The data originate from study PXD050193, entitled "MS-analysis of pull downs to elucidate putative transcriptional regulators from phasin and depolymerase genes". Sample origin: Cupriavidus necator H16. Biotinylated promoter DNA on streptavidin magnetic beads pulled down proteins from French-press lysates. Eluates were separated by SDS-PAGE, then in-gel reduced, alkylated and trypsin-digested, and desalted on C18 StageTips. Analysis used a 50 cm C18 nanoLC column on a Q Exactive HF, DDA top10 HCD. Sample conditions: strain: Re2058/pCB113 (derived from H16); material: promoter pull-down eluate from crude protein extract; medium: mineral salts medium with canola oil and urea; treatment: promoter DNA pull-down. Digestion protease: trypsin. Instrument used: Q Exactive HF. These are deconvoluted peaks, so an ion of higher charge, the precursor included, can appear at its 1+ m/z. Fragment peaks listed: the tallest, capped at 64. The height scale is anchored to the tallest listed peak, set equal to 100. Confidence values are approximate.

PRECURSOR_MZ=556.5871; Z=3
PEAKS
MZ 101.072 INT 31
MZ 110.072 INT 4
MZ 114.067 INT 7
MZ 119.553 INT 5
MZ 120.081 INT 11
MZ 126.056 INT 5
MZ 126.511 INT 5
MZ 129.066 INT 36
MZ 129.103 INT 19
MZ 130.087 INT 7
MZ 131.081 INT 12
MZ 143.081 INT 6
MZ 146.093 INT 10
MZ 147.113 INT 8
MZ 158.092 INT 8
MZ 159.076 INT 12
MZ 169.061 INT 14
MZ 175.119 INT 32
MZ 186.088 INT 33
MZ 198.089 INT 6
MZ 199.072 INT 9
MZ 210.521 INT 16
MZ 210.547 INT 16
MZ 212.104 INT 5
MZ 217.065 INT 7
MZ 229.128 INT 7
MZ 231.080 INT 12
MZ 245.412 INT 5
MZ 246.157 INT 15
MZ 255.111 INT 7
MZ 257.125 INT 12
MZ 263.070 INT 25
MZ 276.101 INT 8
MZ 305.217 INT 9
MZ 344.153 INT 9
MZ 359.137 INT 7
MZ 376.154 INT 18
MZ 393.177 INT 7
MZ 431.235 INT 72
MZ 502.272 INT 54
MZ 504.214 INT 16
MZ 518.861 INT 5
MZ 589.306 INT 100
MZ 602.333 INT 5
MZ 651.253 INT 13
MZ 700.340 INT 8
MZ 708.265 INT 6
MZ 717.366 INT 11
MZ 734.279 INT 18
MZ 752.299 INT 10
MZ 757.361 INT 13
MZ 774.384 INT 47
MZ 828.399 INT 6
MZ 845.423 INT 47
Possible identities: {"M(ox)DLQM(ox)TAAGQSAGQAR": "secure, 99%"}
PTMs: oxidation on M1 and oxidation on M5
Chemical formula: C64H110N22O26S2
Precursor mass error: -0.5 ppm
Intensity explained: 76%
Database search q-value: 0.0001
Source protein: Membrane protein (H16_A0993, Q0KCY5)
Position in protein: 164-179
Precursor neutral mass: 1666.739 Da
Order taken from the database: M1-D2, G13-Q14
Identified fragments:
| m/z | ion |
|---|---|
| 589.306 | y6 |
| 431.235 | y4 |
| 502.272 | y5 |
| 845.423 | y9 |
| 774.384 | y8 |
| 129.066 | int AG |
| 186.088 | int GQ |
| 175.119 | y1 |
| 101.072 | imm. Q |
| 263.070 | b2 |
| 734.279 | b6-H2O |
| 376.154 | b3 |
| 504.214 | b4 |
| 246.157 | y2 |
| 651.253 | b5 |
| 757.361 | y8-NH3 |
| 131.081 | int SA-CO |
| 159.076 | int SA |
| 257.125 | int AGQ |
| 717.366 | y7 |
| 752.299 | b6 |
| 199.072 | b2-CH4SO |
| 700.340 | y7-NH3 |
| 158.092 | y1-NH3 |
| 276.101 | int QM(ox) |
| 229.128 | y2-NH3 |
| 828.399 | y9-NH3 |
| 143.081 | int AA |